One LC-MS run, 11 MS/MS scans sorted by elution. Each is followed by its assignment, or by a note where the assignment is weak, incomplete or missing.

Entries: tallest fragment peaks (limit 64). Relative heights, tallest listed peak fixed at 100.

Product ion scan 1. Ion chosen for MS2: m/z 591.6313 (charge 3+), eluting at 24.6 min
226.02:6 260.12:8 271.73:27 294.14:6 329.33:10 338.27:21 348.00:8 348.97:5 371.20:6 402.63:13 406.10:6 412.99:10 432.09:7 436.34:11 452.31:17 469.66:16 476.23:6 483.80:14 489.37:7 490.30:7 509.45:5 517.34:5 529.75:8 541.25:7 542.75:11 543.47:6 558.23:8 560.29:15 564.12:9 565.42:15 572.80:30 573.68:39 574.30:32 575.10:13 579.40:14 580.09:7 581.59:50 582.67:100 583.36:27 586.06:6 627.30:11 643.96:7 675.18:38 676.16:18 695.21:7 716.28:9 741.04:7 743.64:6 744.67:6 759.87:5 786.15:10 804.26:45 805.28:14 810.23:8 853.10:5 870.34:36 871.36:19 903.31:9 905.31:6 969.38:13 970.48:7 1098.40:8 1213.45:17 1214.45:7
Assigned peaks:
338.27 → y5++
371.20 → b6++
402.63 → y6++
452.31 → y7++
476.23 → b8-H2O++
560.29 → y4
573.68 → y9++
627.30 → b5
675.18 → y5
676.16 → y5 isotope
695.21 → y11++
804.26 → y6
805.28 → y6 isotope
870.34 → b7
871.36 → b7 isotope
903.31 → y7
969.38 → b8
970.48 → b8 isotope
1098.40 → b9
1213.45 → b10
1214.45 → b10 isotope
Peptide matches:
1. VRELENEVEN[+0.9840]EQKR (strong)
2. VRELENEVENEQ[+0.9840]KR (very weak)

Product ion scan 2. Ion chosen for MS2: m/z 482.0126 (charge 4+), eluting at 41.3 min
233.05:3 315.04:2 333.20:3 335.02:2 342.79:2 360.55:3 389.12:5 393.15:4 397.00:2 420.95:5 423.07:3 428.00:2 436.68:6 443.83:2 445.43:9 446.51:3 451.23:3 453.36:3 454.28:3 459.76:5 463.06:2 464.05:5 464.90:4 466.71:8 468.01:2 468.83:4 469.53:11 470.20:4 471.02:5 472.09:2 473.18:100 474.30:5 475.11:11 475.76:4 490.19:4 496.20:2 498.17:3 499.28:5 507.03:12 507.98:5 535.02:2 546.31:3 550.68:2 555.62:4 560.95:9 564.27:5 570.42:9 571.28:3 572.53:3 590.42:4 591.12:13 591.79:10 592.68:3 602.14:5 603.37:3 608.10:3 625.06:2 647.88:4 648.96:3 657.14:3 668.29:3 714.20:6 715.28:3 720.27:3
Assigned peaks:
389.12 → y3
473.18 → y4-NH3 or b12-H2O+++
490.19 → y4
560.95 → y14-H2O+++
591.12 → y5 or b5
720.27 → y6
Peptide matches:
1. LIHVQKWN[+0.9840]GQETTLTR (weak)
2. LIHVQ[+0.9840]KWNGQETTLTR (very weak)

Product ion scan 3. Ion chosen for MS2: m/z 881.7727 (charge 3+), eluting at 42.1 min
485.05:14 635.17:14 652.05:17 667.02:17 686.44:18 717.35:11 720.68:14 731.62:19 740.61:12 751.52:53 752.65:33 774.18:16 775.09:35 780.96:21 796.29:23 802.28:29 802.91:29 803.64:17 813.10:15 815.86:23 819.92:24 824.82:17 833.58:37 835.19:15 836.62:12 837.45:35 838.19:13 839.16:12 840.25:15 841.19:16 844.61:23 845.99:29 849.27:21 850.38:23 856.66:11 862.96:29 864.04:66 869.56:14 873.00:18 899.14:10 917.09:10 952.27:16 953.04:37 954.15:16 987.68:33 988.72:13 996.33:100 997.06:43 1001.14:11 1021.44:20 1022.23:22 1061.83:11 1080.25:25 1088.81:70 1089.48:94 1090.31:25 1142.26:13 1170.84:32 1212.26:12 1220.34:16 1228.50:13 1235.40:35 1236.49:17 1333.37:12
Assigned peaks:
751.52 → y14++
796.29 → y7
802.28 → y15++ or b16-H2O++
837.45 → y16++
850.38 → b8-H2O
952.27 → b9-NH3 or y18++
996.33 → y19++
1021.44 → y9
1088.81 → y21++
Peptide matches:
1. TSDYGQSETATPALAQPQPAKPVER at M+1 (moderate)

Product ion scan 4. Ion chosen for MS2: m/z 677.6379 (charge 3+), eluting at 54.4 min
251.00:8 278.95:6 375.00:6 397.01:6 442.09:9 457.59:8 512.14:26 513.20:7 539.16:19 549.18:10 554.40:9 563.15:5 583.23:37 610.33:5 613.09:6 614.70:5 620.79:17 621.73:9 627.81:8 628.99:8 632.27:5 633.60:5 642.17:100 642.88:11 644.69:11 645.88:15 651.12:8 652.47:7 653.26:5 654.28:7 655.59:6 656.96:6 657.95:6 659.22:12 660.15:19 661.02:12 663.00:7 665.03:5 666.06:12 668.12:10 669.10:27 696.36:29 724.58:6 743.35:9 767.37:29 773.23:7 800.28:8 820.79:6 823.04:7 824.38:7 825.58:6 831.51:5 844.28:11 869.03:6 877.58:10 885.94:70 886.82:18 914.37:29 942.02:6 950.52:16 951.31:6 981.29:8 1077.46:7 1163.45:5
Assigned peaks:
610.33 → y5-H2O
642.17 → b6-H2O
645.88 → b11++
660.15 → b6
743.35 → y12++
885.94 → y15++
950.52 → y16++
Peptide matches:
1. MEGDLNEMEIQLN[+0.9840]HSNR (weak)
2. MEGDLN[+0.9840]EMEIQLNHSNR (very weak)
3. MEGDLNEMEIQLNHSN[+0.9840]R (very weak)
4. MEGDLNEMEIQ[+0.9840]LNHSNR (very weak)

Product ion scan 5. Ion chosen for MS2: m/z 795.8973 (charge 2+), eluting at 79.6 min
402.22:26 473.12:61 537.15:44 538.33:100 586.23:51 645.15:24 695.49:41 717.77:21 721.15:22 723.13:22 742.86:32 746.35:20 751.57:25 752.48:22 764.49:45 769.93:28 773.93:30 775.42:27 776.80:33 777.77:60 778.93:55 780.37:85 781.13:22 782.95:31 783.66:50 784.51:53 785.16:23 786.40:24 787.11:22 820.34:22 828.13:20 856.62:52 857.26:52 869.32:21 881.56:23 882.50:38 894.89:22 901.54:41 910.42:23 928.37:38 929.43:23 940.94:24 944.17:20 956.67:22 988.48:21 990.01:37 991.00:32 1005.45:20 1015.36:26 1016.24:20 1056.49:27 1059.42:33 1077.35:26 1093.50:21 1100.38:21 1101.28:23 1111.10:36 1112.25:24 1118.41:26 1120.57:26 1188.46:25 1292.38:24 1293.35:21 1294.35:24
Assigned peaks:
402.22 → y3
473.12 → y4
586.23 → y5
645.15 → b6-H2O
787.11 → precursor-H2O++
910.42 → y8-H2O
928.37 → y8
929.43 → y8 isotope
1005.45 → b9
1059.42 → y9
1100.38 → b10-H2O
1101.28 → b10-NH3
1118.41 → b10
1188.46 → y10
Peptide matches:
1. SLN[+0.9840]SEMDNILANLR (moderate)

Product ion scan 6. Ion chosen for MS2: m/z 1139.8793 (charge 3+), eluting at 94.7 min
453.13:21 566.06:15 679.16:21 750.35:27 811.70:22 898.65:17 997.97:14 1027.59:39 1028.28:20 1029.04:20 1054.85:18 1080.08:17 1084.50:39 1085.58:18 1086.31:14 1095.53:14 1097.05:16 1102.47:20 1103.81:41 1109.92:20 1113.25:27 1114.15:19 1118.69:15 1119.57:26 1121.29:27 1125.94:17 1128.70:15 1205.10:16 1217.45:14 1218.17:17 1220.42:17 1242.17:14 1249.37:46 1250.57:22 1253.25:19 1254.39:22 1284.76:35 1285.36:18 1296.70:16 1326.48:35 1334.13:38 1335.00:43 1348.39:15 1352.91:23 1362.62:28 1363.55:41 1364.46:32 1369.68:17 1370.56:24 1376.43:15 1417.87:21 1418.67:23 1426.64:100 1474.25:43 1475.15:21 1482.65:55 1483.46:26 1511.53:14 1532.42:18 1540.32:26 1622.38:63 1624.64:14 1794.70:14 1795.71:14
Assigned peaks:
453.13 → y3
566.06 → y4
679.16 → y5 or b6-NH3
750.35 → y6
1027.59 → b17++
1028.28 → y18++
1084.50 → b18++
1249.37 → y11
1250.57 → y11 isotope
1284.76 → b22++
1334.13 → b23++
1362.62 → b11
1363.55 → y12
1364.46 → y12 isotope
1369.68 → b24++
1426.64 → b25++
1482.65 → b26++
1540.32 → b27++
1794.70 → y16
1795.71 → y16 isotope
Peptide matches:
1. HILANFNNYQFFIGENMNPDGMVALLDYR at M+1 (strong)

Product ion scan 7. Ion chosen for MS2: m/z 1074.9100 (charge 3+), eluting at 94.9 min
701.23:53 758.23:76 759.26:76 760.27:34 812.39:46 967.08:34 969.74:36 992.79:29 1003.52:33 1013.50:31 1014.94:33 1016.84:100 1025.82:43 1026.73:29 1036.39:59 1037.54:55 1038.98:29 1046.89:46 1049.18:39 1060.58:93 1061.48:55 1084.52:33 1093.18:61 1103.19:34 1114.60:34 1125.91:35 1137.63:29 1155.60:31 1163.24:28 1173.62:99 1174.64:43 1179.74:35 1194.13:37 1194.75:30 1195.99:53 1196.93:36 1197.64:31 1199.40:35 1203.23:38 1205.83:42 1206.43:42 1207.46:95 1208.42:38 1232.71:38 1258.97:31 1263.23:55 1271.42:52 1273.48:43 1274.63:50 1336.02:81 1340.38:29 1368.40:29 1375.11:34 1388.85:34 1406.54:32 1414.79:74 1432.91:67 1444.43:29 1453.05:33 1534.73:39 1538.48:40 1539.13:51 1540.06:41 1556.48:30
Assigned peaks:
812.39 → y7
1025.82 → b22++
1036.39 → b10
1060.58 → y9
1061.48 → y9 isotope
1155.60 → b24++
1173.62 → y10
1174.64 → y10 isotope
1194.13 → y24++
1206.43 → b25++
1263.23 → b26++
1368.40 → b28++
1432.91 → b29++
1539.13 → b31++
Peptide matches:
1. RDGSIPLPAEILAGGCAGGSQVIFTNPLEIVK (strong)

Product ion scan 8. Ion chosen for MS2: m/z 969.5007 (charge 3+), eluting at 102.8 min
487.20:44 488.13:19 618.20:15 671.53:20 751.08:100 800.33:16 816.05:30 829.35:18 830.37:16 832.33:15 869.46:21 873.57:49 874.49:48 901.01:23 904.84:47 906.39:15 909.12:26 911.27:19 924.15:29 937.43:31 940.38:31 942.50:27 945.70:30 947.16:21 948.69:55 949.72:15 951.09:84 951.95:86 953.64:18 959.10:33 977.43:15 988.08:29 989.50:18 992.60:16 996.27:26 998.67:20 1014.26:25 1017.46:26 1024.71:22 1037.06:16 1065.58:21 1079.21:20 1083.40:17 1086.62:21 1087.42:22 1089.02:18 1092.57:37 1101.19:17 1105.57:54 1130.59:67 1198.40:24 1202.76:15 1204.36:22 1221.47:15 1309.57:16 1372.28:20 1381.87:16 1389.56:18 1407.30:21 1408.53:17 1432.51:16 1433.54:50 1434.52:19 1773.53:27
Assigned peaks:
829.35 → y7
940.38 → y17++
942.50 → y8
988.08 → y18-H2O++
1089.02 → b21++
1130.59 → y10
1202.76 → b23++
Peptide matches:
1. VDGDIRDAAIIDVTSSFTSLVLDNVNR at M+1 (moderate)

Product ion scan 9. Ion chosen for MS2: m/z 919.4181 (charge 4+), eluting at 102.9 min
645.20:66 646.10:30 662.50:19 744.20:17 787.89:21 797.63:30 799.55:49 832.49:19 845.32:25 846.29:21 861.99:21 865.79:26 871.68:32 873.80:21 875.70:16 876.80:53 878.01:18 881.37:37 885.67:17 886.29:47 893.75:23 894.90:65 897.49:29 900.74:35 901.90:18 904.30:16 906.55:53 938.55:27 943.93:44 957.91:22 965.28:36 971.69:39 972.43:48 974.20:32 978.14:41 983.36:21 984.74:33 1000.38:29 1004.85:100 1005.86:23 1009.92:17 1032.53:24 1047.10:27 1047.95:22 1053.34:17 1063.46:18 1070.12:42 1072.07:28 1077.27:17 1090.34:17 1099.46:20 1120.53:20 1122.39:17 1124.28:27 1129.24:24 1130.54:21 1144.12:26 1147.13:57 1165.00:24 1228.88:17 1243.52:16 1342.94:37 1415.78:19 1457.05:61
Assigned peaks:
645.20 → y5
646.10 → y5 isotope
845.32 → y7
894.90 → precursor-H3PO4++++
983.36 → b10-NH3 or y16++
1000.38 → b10
1063.46 → y9
1120.53 → b12-H3PO4
1129.24 → b21-H3PO4++
1415.78 → b25++
Peptide matches:
1. AGAEGSS[+79.9663]NVFSMFDQTQIQEFKEAFTVIDQNR (very weak)
2. AGAEGS[+79.9663]SNVFSMFDQTQIQEFKEAFTVIDQNR (very weak)

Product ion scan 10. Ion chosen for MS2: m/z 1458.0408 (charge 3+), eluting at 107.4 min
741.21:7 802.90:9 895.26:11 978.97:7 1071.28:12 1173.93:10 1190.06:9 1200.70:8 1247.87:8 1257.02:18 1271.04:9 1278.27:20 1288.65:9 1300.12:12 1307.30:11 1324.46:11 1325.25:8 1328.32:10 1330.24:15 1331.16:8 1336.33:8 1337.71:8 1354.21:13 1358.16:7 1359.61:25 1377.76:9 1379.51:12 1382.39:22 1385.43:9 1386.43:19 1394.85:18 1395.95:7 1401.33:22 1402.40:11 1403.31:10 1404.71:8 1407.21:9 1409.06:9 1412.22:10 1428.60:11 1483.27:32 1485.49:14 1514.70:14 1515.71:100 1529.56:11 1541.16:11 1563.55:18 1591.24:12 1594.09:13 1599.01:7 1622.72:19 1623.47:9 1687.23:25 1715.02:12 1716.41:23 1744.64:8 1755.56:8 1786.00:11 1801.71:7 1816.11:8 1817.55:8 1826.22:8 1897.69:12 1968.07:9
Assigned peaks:
1288.65 → y24++
1358.16 → y37+++
1401.33 → y26-H2O++
1515.71 → y28++
1622.72 → y31++
1687.23 → y32++
Peptide matches:
1. VTVNYYEEEGSAPIDQAGLFLTAIEISLDVDADRDGEVEK at M+1 (weak)

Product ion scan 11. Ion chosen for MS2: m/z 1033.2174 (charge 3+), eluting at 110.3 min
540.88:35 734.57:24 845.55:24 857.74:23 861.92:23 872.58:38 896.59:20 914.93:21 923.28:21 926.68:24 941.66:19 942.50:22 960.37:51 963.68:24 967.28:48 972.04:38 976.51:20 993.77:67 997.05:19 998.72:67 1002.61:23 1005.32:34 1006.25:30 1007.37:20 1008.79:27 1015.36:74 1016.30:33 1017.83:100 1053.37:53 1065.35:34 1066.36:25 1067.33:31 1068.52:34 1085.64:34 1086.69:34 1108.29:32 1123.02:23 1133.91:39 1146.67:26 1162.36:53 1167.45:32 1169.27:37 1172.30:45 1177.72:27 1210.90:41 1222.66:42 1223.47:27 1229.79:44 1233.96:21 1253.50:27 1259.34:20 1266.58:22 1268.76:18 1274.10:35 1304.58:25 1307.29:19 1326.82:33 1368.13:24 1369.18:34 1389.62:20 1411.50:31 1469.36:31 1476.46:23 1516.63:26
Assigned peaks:
734.57 → b13++
872.58 → y14++ or b15++
896.59 → y7
923.28 → b16++
976.51 → b9-NH3
993.77 → b9
1053.37 → y17++
1067.33 → y9
1253.50 → y10
1368.13 → b23++
1476.46 → b25++
Peptide matches:
1. ILRVAPPFVVVYLIYTWGNQEFEQ[+0.9840]SK (weak)
2. ILRVAPPFVVVYLIYTWGNQ[+0.9840]EFEQSK (very weak)
3. ILRVAPPFVVVYLIYTWGN[+0.9840]QEFEQSK (very weak)

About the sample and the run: The protein sample was treated with trypsin for digestion. Ions fragmented via CID. Fragments were measured at unit resolution, so match them within 0.5 m/z.